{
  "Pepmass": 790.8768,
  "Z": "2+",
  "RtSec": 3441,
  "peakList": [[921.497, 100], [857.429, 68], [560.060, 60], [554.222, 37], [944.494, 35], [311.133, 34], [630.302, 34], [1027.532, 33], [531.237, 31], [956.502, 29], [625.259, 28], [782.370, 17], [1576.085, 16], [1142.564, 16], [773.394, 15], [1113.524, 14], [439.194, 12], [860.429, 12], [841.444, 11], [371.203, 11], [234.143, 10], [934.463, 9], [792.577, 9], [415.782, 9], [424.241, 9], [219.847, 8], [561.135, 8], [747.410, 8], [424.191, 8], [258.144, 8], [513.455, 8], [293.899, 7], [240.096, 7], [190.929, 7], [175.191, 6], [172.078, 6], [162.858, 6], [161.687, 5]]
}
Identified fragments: 234.143 [y2 +SK]; 371.203 [y3 +H]; 531.237 [y4 +C[Carbamidomethyl]]; 630.302 [y5 +V]; 857.429 [y7 +NI]; 956.502 [y8 +V]; 1027.532 [y9 +A]; 1142.564 [y10 +D]; 311.133 [b3 +[Gln->pyro-Glu]-QAQ]; 439.194 [b4 +Q]; 554.222 [b5 +D]; 625.259 [b6 +A]; 782.370 [parent-NH3^2+]
Leading candidate: [Gln->pyro-Glu]-QAQQDAVNIVC[Carbamidomethyl]HSK
Chance of being right: 99%
Modifications: cyclisation to pyroglutamate on the N-terminus and carbamidomethylation on C11 | Chemical formula: C65H105N21O23S | Monoisotopic mass: 1579.7413 Da | Error: -1.4 ppm | Intensity explained: 48% | Bond coverage: 9 of 13 | Taxon: Homo sapiens | Neutral mass: 1579.739 Da | Residues whose order the peaks leave open: Q1-Q3, N8-I9, S13-K14

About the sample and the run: Organism: Homo sapiens. The sample: strain: NB4; material: cells; medium: RPMI-1640; method: label-free nanoLC-MS/MS, Q Exactive, Top10 HCD. Method used for fragmentation: HCD.